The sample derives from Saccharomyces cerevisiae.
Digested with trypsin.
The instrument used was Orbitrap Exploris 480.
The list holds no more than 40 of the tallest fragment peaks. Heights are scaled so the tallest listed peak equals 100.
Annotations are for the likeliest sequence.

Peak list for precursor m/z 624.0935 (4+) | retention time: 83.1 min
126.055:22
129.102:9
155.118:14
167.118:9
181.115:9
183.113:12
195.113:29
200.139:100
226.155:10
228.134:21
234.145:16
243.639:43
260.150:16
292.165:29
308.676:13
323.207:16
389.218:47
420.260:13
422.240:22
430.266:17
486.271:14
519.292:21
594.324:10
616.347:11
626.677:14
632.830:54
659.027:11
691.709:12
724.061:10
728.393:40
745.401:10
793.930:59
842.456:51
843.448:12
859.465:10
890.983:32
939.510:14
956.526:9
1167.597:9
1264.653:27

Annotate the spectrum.
234.145: y2+ +SK
430.266: y4+ +PV
728.393: y7+ +PSN
1167.597: y11+
1264.653: y12+ +P
632.830: y12++
745.401: y14++ +PK
793.930: y15++ +P
842.456: y16++ +P
890.983: y17++ +P
594.324: y17+++
939.510: y18++ +P
626.677: y18+++
659.027: y19+++ +P
228.134: b2+ +NI
422.240: b4+ +PP
519.292: b5+ +P
616.347: b6+ +P
129.102: y1-H2O+
200.139: a2+
167.118: internal PP-CO
195.113: internal PP
226.155: internal PK
292.165: internal PPP
323.207: internal PPK
389.218: internal PPPP
420.260: internal PPPK
486.271: internal PPPPP

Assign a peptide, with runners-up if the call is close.
NIPPPPPPPPPKPPLNDPSNPVSK 0.99

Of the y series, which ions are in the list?
y2, y4, y7, y11, y12, y14, y15, y16, y17, y18 and y19.

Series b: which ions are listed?
b2, b4, b5 and b6.